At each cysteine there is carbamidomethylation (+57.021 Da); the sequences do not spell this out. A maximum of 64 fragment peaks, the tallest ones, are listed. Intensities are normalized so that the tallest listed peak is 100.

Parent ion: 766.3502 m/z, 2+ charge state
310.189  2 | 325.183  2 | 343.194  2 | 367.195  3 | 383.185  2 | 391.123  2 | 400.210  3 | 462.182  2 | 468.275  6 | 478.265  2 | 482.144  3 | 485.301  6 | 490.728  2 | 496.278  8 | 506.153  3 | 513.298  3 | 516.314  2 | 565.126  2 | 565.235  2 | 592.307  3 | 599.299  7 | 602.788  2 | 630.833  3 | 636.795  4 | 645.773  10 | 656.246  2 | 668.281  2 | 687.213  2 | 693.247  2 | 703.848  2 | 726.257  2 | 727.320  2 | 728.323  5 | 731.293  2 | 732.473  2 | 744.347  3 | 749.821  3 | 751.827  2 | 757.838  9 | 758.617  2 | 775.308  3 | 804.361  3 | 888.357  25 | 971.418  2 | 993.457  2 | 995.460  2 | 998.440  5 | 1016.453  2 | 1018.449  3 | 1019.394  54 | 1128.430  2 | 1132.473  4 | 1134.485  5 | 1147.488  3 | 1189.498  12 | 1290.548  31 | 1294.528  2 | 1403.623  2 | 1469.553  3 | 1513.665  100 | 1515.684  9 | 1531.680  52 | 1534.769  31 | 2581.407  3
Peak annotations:
367.195	y3
728.323	y6
888.357	y7
1019.394	y8
1132.473	y9
1189.498	y10
1290.548	y11
645.773	y11²⁺
1403.623	y12
343.194	b3
400.210	b4
513.298	b5
804.361	b7
325.183	b3-H2O
383.185	b4-NH3
496.278	b5-NH3
1016.453	b9-H2O
1147.488	b10-H2O
485.301	a5
757.838	parent-NH3²⁺
1531.680	parent
391.123	CET internal
462.182	GIMC internal
Top hit: QITGIMCETMYGK
Posterior probability: 0.99
Other possibilities: none found
Chemical formula: C64H106N16O21S3
Theoretical neutral mass: 1530.6881 Da
Precursor error: -1.4 ppm
Bond coverage: 8 of 12
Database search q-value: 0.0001
From protein: Glutamine synthetase (PDIGIT_LOCUS3313, A0A9W4XJ08)
Protein positions: 344-356
Protein's organism: Periconia digitata
Peptide ends: one end was not made by the enzyme
Residues the ladder does not order: E8-M10, Y11-K13

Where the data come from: The material is from Periconia digitata. Conditions of this sample: strain: Y3 (CNCM I-4278); material: mycelium. The protease used was trypsin. The instrument was timsTOF Pro.